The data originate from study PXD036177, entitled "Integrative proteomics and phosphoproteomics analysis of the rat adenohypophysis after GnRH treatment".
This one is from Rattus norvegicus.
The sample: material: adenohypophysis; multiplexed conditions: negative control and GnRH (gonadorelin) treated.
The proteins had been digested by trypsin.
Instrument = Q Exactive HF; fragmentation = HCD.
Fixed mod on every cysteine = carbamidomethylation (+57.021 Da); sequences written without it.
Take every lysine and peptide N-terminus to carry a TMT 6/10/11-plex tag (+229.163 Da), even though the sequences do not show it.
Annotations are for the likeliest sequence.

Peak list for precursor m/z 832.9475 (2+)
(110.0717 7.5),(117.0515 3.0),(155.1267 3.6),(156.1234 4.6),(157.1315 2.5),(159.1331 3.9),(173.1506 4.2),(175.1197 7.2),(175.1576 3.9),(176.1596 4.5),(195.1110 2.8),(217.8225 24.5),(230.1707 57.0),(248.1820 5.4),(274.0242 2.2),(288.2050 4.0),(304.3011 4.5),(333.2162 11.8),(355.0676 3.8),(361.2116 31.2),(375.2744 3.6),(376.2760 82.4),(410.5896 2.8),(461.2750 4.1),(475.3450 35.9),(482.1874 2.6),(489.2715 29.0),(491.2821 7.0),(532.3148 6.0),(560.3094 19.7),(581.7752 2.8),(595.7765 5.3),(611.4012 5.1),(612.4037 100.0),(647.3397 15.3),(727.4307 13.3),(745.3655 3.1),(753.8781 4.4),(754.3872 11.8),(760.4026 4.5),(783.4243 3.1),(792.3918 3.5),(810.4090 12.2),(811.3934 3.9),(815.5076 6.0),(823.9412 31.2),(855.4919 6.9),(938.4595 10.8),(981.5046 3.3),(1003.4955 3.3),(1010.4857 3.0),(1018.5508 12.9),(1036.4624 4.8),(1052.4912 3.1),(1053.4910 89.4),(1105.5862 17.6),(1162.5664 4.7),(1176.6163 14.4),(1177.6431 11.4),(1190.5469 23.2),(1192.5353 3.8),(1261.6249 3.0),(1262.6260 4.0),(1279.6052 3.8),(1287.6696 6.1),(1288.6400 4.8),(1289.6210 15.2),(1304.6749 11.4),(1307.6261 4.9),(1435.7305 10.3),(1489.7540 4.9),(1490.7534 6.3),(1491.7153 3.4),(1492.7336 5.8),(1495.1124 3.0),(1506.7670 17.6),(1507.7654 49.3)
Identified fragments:
y1: 376.2760
y2: 475.3450
y3: 612.4037
y4: 727.4307
y5: 855.4919
y6: 1018.5508
y7: 1105.5862
y8: 1176.6163
y9: 1304.6749
b1: 361.2116
b2: 489.2715
b3: 560.3094
b4: 647.3397
b5: 810.4090
b6: 938.4595
b7: 1053.4910
b8: 1190.5469
b8++: 595.7765
b9: 1289.6210
y9-NH3: 1287.6696
b5-H2O: 792.3918
b7-NH3: 1036.4624
a1: 333.2162
a2: 461.2750
a3: 532.3148
a9: 1261.6249
prec-H2O++: 823.9412
Imm-H: 110.0717
cleaved tag: 230.1707
a9 iso1: 1262.6260
Sequences that fit:
#1 MQASYQDHVK (confidence 0.99)
Molecular formula: C67[13C]8H119N17[15N]2O21S
Theoretical neutral mass: 1663.8758 Da
Mass error: +2.8 ppm
Matched intensity: 70%
Backbone bonds with an ion: 9 of 9
Stretches of unproven order: none